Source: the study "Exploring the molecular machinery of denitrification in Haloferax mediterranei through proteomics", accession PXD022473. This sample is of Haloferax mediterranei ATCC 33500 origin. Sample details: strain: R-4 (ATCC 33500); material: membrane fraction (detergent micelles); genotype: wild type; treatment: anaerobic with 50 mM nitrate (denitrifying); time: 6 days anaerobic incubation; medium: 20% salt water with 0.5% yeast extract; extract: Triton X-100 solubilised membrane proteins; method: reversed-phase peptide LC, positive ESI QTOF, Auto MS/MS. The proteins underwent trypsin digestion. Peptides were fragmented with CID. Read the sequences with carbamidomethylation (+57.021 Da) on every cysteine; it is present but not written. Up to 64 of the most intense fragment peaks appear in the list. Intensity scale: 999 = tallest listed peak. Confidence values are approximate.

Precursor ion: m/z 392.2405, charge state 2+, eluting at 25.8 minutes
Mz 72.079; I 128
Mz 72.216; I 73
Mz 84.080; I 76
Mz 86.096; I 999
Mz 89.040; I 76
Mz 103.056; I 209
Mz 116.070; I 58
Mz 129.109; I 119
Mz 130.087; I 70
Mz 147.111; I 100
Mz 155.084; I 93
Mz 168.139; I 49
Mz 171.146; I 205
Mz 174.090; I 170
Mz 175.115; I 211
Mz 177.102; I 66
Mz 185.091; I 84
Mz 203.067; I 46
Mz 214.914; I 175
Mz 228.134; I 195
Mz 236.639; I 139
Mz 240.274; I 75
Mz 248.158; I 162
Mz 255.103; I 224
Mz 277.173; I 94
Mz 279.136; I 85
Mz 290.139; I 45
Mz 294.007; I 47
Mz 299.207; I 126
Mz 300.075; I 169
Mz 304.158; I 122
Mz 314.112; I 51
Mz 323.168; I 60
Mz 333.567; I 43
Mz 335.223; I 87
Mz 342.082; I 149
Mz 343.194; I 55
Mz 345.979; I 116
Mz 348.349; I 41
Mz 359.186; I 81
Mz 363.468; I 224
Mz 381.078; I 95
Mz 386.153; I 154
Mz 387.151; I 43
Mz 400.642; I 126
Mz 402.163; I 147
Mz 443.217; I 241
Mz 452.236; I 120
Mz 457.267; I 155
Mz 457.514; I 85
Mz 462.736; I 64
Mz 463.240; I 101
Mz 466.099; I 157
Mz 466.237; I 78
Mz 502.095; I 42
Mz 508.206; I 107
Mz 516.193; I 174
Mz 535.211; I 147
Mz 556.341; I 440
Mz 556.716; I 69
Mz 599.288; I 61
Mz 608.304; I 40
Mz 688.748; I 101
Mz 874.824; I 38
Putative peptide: GGIVVNPK (moderate, 80%)
Peak assignments:
Mz 72.079; I 128; ann immonium V
Mz 72.216; I 73; ann unassigned
Mz 84.080; I 76; ann immonium K-NH3
Mz 86.096; I 999; ann immonium L/I
Mz 89.040; I 76; ann unassigned
Mz 103.056; I 209; ann unassigned
Mz 116.070; I 58; ann unassigned
Mz 129.109; I 119; ann unassigned
Mz 130.087; I 70; ann y1-NH3+
Mz 147.111; I 100; ann y1+
Mz 155.084; I 93; ann unassigned
Mz 168.139; I 49; ann unassigned
Mz 171.146; I 205; ann unassigned
Mz 174.090; I 170; ann unassigned
Mz 175.115; I 211; ann unassigned
Mz 177.102; I 66; ann unassigned
Mz 185.091; I 84; ann unassigned
Mz 203.067; I 46; ann unassigned
Mz 214.914; I 175; ann unassigned
Mz 228.134; I 195; ann b3+
Mz 236.639; I 139; ann unassigned
Mz 240.274; I 75; ann unassigned
Mz 248.158; I 162; ann unassigned
Mz 255.103; I 224; ann unassigned
Mz 277.173; I 94; ann unassigned
Mz 279.136; I 85; ann unassigned
Mz 290.139; I 45; ann unassigned
Mz 294.007; I 47; ann unassigned
Mz 299.207; I 126; ann unassigned
Mz 300.075; I 169; ann unassigned
Mz 304.158; I 122; ann unassigned
Mz 314.112; I 51; ann unassigned
Mz 323.168; I 60; ann unassigned
Mz 333.567; I 43; ann unassigned
Mz 335.223; I 87; ann y6++
Mz 342.082; I 149; ann unassigned
Mz 343.194; I 55; ann unassigned
Mz 345.979; I 116; ann unassigned
Mz 348.349; I 41; ann unassigned
Mz 359.186; I 81; ann unassigned
Mz 363.468; I 224; ann unassigned
Mz 381.078; I 95; ann unassigned
Mz 386.153; I 154; ann unassigned
Mz 387.151; I 43; ann unassigned
Mz 400.642; I 126; ann unassigned
Mz 402.163; I 147; ann unassigned
Mz 443.217; I 241; ann unassigned
Mz 452.236; I 120; ann unassigned
Mz 457.267; I 155; ann unassigned
Mz 457.514; I 85; ann unassigned
Mz 462.736; I 64; ann unassigned
Mz 463.240; I 101; ann unassigned
Mz 466.099; I 157; ann unassigned
Mz 466.237; I 78; ann unassigned
Mz 502.095; I 42; ann unassigned
Mz 508.206; I 107; ann unassigned
Mz 516.193; I 174; ann unassigned
Mz 535.211; I 147; ann unassigned
Mz 556.341; I 440; ann y5+
Mz 556.716; I 69; ann unassigned
Mz 599.288; I 61; ann unassigned
Mz 608.304; I 40; ann unassigned
Mz 688.748; I 101; ann unassigned
Mz 874.824; I 38; ann unassigned